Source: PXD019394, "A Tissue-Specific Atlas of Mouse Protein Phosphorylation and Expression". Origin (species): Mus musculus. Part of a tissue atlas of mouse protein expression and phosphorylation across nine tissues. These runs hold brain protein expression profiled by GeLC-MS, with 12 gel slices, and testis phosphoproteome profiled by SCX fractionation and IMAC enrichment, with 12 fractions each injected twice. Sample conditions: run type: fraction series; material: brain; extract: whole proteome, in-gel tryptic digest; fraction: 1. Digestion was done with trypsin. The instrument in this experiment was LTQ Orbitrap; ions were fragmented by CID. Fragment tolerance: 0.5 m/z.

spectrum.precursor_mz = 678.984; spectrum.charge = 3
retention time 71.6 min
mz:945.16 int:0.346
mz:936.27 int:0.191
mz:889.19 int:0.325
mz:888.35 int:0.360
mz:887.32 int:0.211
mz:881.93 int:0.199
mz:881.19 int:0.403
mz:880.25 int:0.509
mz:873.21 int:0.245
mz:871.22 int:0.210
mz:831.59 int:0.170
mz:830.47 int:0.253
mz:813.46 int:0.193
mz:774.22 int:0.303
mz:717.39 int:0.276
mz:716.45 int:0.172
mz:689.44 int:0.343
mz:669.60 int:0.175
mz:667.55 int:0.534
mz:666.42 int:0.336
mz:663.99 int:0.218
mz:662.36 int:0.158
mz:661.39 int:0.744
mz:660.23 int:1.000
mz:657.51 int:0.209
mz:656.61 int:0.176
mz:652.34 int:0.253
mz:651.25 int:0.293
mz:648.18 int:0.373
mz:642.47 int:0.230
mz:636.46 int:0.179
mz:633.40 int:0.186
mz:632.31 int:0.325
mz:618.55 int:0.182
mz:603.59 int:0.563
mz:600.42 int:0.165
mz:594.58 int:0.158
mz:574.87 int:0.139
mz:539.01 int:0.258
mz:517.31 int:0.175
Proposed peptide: SWDTNLIEC[+57.0215]NLD[+57.0215]QELK - doubtful; alternatively SWDTNLIE[+57.0215]C[+57.0215]NLDQELK - doubtful
Positional isomers that this scan does not fully resolve.
Precursor neutral mass: 2033.930 Da
Identified fragments for the first candidate: 517.31: y4 | 539.01: y8^2 | 603.59: y9^2 | 660.23: y10^2 | 689.44: y5 | 716.45: y11^2 | 717.39: b6 | 813.46: b7-17 | 830.47: b7 | 831.59: b7 iso1 | 888.35: b14^2 | 945.16: b15^2